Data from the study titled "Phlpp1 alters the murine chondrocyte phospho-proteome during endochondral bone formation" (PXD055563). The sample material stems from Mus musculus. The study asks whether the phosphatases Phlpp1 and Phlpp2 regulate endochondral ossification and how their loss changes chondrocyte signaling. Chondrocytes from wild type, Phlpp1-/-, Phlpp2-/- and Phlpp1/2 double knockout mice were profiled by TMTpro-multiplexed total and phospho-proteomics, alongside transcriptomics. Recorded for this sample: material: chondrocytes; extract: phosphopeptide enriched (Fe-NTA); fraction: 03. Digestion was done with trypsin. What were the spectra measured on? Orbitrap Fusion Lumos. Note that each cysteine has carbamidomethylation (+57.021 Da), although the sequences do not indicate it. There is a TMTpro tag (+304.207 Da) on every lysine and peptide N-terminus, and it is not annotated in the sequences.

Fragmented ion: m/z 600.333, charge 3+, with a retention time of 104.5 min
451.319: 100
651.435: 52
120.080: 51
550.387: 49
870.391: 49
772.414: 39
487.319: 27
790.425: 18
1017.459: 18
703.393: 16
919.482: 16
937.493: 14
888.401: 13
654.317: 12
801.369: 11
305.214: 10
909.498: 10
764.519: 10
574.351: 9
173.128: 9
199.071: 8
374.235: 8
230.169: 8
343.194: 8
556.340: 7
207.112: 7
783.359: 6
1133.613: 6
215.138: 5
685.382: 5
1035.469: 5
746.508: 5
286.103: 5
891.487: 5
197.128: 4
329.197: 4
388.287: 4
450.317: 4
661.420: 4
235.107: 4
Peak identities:
y1 451.319
y2 550.387
y3 651.435
y4 764.519
b4 801.369
b5 888.401
b6 1035.469
y4-H2O 746.508
b2-H3PO4 487.319
b3-H3PO4 574.351
b3-H2O 654.317
b4-H3PO4 703.393
b4-H2O 783.359
b5-H3PO4 790.425
b5-H2O 870.391
b6-H3PO4 937.493
b6-H2O 1017.459
internal LT-H2O 197.128
internal SF-CO 207.112
internal LT 215.138
internal SF 235.107
Imm-F 120.080
cleaved tag 305.214
Candidate peptides:
1. S[+79.9663]ISESFLTVK, near certain, 98%
Modifications: phosphorylation on S1
Share of listed intensity explained: 77%
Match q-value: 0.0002
From protein: Protein phosphatase Slingshot homolog 2 (Ssh2, Q5SW75)
Precursor neutral mass: 1797.977 Da
Residues whose order the peaks leave open: S1-E4